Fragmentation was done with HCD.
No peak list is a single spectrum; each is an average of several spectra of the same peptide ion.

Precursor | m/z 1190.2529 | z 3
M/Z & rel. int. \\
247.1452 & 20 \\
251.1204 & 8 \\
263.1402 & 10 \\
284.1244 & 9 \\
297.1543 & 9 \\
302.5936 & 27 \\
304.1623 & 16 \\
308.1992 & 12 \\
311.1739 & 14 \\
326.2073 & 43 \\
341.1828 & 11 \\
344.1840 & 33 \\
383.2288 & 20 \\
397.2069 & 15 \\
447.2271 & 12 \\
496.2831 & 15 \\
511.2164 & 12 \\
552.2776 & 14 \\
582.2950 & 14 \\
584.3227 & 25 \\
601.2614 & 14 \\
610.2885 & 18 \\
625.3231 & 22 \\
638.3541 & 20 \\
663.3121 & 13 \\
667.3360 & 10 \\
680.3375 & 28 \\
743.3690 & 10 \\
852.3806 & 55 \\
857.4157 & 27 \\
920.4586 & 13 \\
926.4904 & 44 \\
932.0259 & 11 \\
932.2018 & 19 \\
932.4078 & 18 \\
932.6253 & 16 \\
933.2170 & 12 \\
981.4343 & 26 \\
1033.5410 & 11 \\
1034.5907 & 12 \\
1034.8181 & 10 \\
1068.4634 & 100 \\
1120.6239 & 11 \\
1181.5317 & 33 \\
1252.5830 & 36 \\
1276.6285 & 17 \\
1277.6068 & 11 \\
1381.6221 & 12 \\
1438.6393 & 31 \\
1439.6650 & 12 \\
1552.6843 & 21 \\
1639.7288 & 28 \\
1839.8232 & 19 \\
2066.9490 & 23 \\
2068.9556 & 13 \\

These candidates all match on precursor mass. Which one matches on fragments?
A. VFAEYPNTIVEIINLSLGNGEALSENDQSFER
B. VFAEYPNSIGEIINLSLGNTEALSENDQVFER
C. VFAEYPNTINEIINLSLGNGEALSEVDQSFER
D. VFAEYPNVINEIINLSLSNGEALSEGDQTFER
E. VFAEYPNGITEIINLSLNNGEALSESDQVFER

D

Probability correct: 99%
Matched peaks: 304.1623 = y2 | 552.2776 = y4 | 680.3375 = y5 | 852.3806 = y7 | 981.4343 = y8 | 1068.4634 = y9 | 1181.5317 = y10 | 1252.5830 = y11 | 1381.6221 = y12 | 1438.6393 = y13 | 1552.6843 = y14 | 1639.7288 = y15 | 1839.8232 = y17 | 2066.9490 = y19 | 247.1452 = b2 | 447.2271 = b4 | 610.2885 = b5 | 920.4586 = b8 | 1033.5410 = b9 | 1276.6285 = b11 | 663.3121 = y5-NH3 | 582.2950 = a5 | 311.1739 = int(PNV) | 511.2164 = int(FAEY) | 667.3360 = int(PNVINE) | 1439.6650 = y13 isotope